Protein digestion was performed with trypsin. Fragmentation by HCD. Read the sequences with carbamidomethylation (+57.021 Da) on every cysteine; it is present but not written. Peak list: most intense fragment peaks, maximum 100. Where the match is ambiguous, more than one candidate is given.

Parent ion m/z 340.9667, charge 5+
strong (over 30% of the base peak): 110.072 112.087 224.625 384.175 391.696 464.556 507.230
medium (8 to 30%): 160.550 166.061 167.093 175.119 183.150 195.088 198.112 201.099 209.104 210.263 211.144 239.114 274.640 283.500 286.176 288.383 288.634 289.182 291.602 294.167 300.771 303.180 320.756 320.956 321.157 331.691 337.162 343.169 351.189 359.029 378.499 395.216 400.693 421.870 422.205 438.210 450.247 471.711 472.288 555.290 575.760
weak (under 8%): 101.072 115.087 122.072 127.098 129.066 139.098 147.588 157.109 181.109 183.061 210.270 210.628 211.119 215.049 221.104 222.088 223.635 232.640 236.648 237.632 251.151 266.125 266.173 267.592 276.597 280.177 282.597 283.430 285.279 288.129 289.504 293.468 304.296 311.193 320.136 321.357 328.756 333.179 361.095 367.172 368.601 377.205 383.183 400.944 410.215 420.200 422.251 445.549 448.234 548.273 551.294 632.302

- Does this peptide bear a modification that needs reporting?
  The answer is no.

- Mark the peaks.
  {"175.119": "y1", "548.273": "y4", "274.640": "y4(2+)", "343.169": "y5(2+)", "391.696": "y6(2+)", "471.711": "y7(2+)", "507.230": "y8(2+)", "575.760": "y9(2+)", "384.175": "y9(3+)", "632.302": "y10(2+)", "421.870": "y10(3+)", "445.549": "y11(3+)", "464.556": "y12(3+)", "320.756": "y14(5+)", "239.114": "b2", "367.172": "b4", "438.210": "b5", "551.294": "b6", "157.109": "y1-H2O", "266.125": "y4-NH3(2+)", "383.183": "y6-NH3(2+)", "221.104": "b2-H2O", "420.200": "b5-H2O", "211.119": "a2", "410.215": "a5", "337.162": "internal-HAGA", "110.072": "immonium H", "112.087": "immonium R-NH3", "320.956": "y14(5+) M+1", "321.157": "y14(5+) M+2", "321.357": "y14(5+) M+3", "422.205": "y10(3+) M+1"}

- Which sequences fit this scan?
    THAGALHACPHCGRR: near certain